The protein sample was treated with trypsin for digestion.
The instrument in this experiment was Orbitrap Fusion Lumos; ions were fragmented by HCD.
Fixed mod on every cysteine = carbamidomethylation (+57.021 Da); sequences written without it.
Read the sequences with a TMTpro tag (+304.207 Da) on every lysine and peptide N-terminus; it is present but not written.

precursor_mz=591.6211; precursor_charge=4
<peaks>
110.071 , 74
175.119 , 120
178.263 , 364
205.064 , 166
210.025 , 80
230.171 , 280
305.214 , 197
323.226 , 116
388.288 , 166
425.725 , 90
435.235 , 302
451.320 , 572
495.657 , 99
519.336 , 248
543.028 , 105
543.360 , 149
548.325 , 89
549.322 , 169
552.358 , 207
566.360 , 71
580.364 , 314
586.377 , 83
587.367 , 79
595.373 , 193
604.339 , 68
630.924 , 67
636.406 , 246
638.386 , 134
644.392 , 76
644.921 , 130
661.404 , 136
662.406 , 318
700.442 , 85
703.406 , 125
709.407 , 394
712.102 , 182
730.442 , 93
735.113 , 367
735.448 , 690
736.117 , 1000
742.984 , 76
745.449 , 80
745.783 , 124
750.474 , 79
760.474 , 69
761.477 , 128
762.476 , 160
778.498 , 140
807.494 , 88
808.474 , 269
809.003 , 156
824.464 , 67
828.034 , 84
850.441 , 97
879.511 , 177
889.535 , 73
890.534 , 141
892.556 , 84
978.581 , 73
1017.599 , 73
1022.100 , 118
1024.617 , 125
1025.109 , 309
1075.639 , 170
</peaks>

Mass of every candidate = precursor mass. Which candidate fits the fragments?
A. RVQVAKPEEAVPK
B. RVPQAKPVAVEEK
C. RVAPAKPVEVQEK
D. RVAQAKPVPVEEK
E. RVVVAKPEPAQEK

B; RVPQAKPVAVEEK. The counts of b and y ions that match are 2 for A, 17 for B, 6 for C, 11 for D and 5 for E.

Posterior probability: 0.99
Fragment matches:
  451.320 y(1)
  580.364 y(2)
  709.407 y(3)
  808.474 y(4)
  879.511 y(5)
  978.581 y(6)
  1075.639 y(7)
  644.921 b(6)++
  742.984 b(8)++
  495.657 b(8)+++
  778.498 b(9)++
  519.336 b(9)+++
  828.034 b(10)++
  552.358 b(10)+++
  892.556 b(11)++
  595.373 b(11)+++
  638.386 b(12)+++
  543.360 b(2)-NH3
  636.406 b(6)-NH3++
  587.367 parent-NH3++++
  305.214 tag ion